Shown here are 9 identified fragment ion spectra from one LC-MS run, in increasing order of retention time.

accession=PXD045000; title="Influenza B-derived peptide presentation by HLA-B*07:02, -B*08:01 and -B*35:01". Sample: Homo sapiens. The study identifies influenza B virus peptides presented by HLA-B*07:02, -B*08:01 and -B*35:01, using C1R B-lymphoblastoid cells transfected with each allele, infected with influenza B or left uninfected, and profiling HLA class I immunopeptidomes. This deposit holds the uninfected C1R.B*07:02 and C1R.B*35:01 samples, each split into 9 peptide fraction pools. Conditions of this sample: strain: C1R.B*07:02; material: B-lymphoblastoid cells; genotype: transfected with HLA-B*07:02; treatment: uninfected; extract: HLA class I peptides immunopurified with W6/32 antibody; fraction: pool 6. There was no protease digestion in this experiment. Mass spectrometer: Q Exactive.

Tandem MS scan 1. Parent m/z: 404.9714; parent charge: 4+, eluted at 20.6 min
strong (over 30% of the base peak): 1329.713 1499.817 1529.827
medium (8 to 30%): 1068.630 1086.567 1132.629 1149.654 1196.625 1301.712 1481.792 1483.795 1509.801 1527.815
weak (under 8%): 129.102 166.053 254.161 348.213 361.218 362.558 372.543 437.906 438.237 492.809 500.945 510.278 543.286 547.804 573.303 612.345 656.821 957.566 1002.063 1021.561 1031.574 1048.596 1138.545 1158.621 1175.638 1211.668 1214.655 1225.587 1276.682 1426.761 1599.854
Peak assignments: 254.161 int. PR, 510.278 b10(2+), 1158.621 b11-NH3, 1175.638 b11, 1276.682 y13, 1301.712 a13, 1329.713 b13, 1426.761 b14, 1499.817 a15, 1509.801 b15-H2O, 1527.815 b15, 1529.827 y15
Likeliest peptide: SPRPPRAGEARPGPTA (prob. 90%)
Precursor error: +1.4 ppm; From protein: Sequestosome-1 (SQSTM1, Q13501); Protein's organism: Homo sapiens

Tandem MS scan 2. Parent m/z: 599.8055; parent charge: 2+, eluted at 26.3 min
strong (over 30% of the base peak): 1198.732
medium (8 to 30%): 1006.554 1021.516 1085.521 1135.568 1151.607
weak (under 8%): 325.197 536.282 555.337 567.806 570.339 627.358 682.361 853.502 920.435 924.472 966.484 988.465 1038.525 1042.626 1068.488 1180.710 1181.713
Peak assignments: 567.806 precursor-CH4SO(2+), 924.472 y7-CH4SO, 988.465 y7, 1021.516 y8-CH4SO, 1068.488 y8-NH3, 1085.521 y8
Likeliest peptide: IPNKRM(+15.99)NYF (prob. 90%)
Precursor error: -0.0 ppm; From protein: Centromere protein N (CENPN, Q96H22); Protein's organism: Homo sapiens

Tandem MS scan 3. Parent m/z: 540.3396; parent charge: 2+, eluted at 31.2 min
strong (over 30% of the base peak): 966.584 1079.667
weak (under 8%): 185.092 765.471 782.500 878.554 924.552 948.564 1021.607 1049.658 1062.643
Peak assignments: 185.092 b2, 765.471 y6-NH3, 782.500 y6, 878.554 y7-NH3, 948.564 b8, 1079.667 precursor
Likeliest peptide: SPLPLRQRL (prob. 90%)
Precursor error: +3.3 ppm; From protein: Flap endonuclease GEN homolog 1 (GEN1, Q17RS7); Protein's organism: Homo sapiens

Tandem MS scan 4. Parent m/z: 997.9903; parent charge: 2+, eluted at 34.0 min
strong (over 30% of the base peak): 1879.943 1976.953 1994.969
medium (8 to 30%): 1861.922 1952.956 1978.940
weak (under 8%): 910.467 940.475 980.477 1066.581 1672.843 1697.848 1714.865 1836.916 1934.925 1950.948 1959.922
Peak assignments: 910.467 b7, 1066.581 b8, 1697.848 b13-NH3, 1714.865 b13, 1861.922 b14, 1994.969 precursor
Likeliest peptide: VTRYIYNREEYARFD (prob. 90%)
Precursor error: +0.7 ppm; From protein: HLA class II histocompatibility antigen, DQ beta 1 chain (HLA-DQB1, P01920); Protein's organism: Homo sapiens

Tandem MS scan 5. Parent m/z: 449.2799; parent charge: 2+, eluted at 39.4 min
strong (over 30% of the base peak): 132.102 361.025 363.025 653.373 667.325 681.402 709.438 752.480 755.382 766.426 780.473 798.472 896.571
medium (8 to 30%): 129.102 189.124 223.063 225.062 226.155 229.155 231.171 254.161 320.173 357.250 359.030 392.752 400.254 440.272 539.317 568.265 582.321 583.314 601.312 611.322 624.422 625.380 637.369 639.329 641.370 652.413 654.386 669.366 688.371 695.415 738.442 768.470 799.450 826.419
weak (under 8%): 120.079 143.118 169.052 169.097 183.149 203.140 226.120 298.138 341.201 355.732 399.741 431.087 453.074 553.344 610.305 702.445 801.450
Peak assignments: 189.124 y2, 399.741 y8(2+), 440.272 precursor-H2O(2+), 553.344 b5, 624.422 a6, 652.413 b6, 709.438 b7, 752.480 a8, 780.473 b8, 798.472 y8
Likeliest peptide: VPRLSVGAV (prob. 98%)
Precursor error: +1.0 ppm; From protein: Transcription initiation factor TFIID subunit 9B (TAF9B, Q9HBM6); Protein's organism: Homo sapiens

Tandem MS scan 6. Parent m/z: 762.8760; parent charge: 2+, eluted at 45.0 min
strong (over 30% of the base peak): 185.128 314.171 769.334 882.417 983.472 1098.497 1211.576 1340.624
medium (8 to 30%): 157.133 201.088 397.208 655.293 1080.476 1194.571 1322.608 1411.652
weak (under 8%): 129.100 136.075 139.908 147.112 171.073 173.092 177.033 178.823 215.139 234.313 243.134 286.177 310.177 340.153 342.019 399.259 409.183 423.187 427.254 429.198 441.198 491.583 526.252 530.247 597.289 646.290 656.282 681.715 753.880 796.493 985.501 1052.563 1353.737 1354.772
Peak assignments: 136.075 imm(Y), 147.112 y1, 157.133 a2, 173.092 int. AE-CO, 185.128 b2, 201.088 int. AE, 215.139 int. TL, 243.134 int. EL, 286.177 a3, 310.177 y2, 314.171 b3, 397.208 y3, 399.259 a4, 427.254 b4, 429.198 int. AELD, 526.252 y4, 597.289 y10-H2O(2+), 655.293 y5, 753.880 precursor-H2O(2+), 769.334 y6, 882.417 y7, 983.472 y8, 1080.476 y9-H2O, 1098.497 y9, 1211.576 y10, 1322.608 y11-H2O, 1340.624 y11, 1411.652 y12
Likeliest peptide: IAELDTLNEESYK (prob. 99%)
Precursor error: +1.3 ppm; From protein: 14-3-3 protein beta/alpha (YWHAB, P31946); Protein's organism: Homo sapiens

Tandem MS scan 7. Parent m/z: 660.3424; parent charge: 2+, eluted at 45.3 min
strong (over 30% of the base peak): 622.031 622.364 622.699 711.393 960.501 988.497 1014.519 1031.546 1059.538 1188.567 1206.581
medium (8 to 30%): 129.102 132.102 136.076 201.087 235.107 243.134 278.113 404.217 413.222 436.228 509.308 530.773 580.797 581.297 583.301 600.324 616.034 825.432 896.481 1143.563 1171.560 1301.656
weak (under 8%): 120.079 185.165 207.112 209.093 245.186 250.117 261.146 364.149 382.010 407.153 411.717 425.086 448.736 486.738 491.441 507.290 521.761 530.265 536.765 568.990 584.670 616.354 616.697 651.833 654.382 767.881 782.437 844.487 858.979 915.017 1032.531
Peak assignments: 120.079 imm(F), 132.102 y1, 136.076 imm(Y), 209.093 b2, 243.134 y2-H2O, 261.146 y2, 364.149 int. YAE, 404.217 b7-H2O(2+), 413.222 b7(2+), 436.228 b4, 521.761 b9-NH3(2+), 530.265 b9(2+), 583.301 b5, 651.833 precursor-NH3(2+), 711.393 b6, 825.432 b7, 960.501 a8, 988.497 b8, 1031.546 a9, 1059.538 b9, 1171.560 b10-NH3, 1188.567 b10
Likeliest peptide: (-17.03)-QPARFKNYAEL (prob. 99%)
Precursor error: +2.5 ppm

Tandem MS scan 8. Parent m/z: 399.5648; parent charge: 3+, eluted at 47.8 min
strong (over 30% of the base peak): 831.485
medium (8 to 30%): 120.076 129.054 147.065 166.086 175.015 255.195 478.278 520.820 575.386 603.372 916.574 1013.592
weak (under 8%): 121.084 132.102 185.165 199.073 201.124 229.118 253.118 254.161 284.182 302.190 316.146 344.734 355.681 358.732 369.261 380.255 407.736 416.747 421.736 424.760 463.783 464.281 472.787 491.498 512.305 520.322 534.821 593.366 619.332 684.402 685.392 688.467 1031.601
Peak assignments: 166.086 y1, 185.165 a2, 201.124 int. IS, 229.118 int. ID, 253.118 y2, 254.161 int. RP, 302.190 b5(2+), 358.732 b6(2+), 369.261 b3, 407.736 b7-NH3(2+), 463.783 b8-H2O(2+), 472.787 b8(2+), 603.372 b5, 831.485 b7, 1013.592 b9-H2O, 1031.601 b9
Likeliest peptide: LVRPHIDISF (prob. 99%)
Precursor error: +1.0 ppm; From protein: Guanylate cyclase soluble subunit beta-1 (GUCY1B1, Q02153); Protein's organism: Homo sapiens

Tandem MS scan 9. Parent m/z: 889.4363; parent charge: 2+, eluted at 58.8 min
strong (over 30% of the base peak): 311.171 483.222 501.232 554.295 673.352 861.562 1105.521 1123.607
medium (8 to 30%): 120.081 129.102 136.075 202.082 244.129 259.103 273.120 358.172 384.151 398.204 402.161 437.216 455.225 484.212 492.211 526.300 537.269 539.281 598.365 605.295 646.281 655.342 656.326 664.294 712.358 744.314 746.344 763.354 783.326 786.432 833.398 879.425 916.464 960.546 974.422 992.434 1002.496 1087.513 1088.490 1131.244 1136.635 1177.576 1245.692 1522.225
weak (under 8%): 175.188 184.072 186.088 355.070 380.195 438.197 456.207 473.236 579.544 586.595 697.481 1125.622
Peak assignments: 136.075 imm(Y), 244.129 int. SGV, 259.103 int. NSG, 273.120 int. SGQ, 311.171 int. PVN, 358.172 int. VNSG, 384.151 b4-H2O, 398.204 int. PVNS, 402.161 b4, 455.225 int. PVNSG, 473.236 a5, 483.222 b5-H2O, 484.212 b5-NH3, 492.211 int. YVND, 501.232 b5, 554.295 int. PVNSGV, 646.281 b6-H2O, 655.342 y7-H2O, 656.326 y7-NH3, 664.294 b6, 673.352 y7, 746.344 b7-NH3, 763.354 b7, 786.432 y8, 974.422 b9-H2O, 992.434 b9, 1087.513 b10-H2O, 1088.490 b10-NH3, 1105.521 b10
Likeliest peptide: ESGQVYVNDLPVNSGVT (prob. 90%)
Precursor error: +2.8 ppm; From protein: Glycoprotein integral membrane protein 1 (GINM1, Q9NU53); Protein's organism: Homo sapiens